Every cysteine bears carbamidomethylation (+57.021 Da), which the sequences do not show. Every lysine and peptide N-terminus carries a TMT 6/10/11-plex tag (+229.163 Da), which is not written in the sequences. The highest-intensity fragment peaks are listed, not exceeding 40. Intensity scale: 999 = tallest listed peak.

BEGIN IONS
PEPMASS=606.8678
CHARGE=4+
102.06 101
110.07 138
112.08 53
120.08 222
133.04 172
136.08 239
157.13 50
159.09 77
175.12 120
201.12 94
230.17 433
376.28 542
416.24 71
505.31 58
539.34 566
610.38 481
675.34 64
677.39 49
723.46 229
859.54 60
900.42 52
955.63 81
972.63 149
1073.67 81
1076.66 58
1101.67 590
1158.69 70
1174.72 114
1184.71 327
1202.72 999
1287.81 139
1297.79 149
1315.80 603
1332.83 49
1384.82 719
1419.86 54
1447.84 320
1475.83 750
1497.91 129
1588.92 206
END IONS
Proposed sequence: GKQSLETICLLLAYK, 99%
Formula: C102[13C]12H193N22[15N]3O29S
Intensity explained: 78%
Bonds covered: 11 of 14
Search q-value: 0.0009
Neutral mass: 2423.442 Da
Annotation:
102.06 Imm-E
133.04 Imm-C(cam)
136.08 Imm-Y
201.12 internal SL
230.17 cleaved tag
376.28 y1+
539.34 y2+
610.38 y3+
723.46 y4+
859.54 b4+
972.63 b5+
1073.67 a6+
1101.67 b6+
1174.72 a7+
1184.71 b7-H2O+
1202.72 b7+
1287.81 a8+
1297.79 b8-H2O+
1315.80 b8+
1447.84 a9+
1475.83 b9+
1588.92 b10+

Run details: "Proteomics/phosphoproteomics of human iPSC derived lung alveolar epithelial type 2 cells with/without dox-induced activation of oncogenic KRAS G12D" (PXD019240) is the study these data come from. The sample was taken from Homo sapiens. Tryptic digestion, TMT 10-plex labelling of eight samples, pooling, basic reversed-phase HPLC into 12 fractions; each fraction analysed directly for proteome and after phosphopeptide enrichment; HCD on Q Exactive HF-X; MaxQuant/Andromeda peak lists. Recorded for this sample: strain: iPSC line with NKX2-1 GFP and SFTPC tdTomato reporters; material: iPSC-derived alveolar epithelial type 2 cells; genotype: doxycycline-inducible KRAS G12D in AAVS1; extract: whole proteome; tmt mix: doxycycline vs vehicle. Protease: trypsin. MS/MS acquired on Q Exactive HF-X. Peaks come from MaxQuant's processed lists, in which most multiply charged fragments are given as 1+.